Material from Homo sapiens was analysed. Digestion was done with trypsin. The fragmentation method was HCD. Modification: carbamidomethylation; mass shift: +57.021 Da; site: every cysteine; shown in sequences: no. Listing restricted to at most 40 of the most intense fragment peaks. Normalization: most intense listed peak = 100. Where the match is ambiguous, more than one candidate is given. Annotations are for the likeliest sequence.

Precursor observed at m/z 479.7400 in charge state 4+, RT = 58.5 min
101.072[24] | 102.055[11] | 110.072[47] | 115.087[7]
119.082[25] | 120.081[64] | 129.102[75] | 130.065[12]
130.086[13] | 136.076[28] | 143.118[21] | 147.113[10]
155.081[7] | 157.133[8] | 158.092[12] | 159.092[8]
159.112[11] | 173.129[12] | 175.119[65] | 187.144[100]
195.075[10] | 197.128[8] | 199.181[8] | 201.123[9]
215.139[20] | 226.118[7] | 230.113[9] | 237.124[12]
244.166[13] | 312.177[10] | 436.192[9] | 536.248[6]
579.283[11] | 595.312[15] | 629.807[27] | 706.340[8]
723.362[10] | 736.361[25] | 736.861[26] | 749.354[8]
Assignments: 101.07 imm Q, 110.07 imm H, 136.08 imm Y, 158.09 y1-NH3, 159.09 imm W, 173.13 internal VT-CO, 175.12 y1, 187.14 a2, 197.13 b2-H2O, 201.12 internal VT, 215.14 b2, 226.12 internal QP, 312.18 y2, 536.25 internal TYRD, 579.28 y8^2+, 595.31 y4, 629.81 y9^2+, 706.34 y5-NH3, 723.36 y5, 736.36 y12^2+, 736.86 y12^2+ isotope
Possible sequences:
1. TLTQ[Deamidated]GGVTYRDQPWHR (prob. 90%)
2. TLTQGGVTYRDQPWHR at M+1 (prob. 5%)
A deamidated peptide is hard to tell from a heavier isotope of the unmodified one.
Modifications: deamidation on Q4
Chemical formula: C84H126N26O26
Cleavages seen: 8 of 15
From protein: Four and a half LIM domains protein 3 (FHL3, Q13643)
Species: Homo sapiens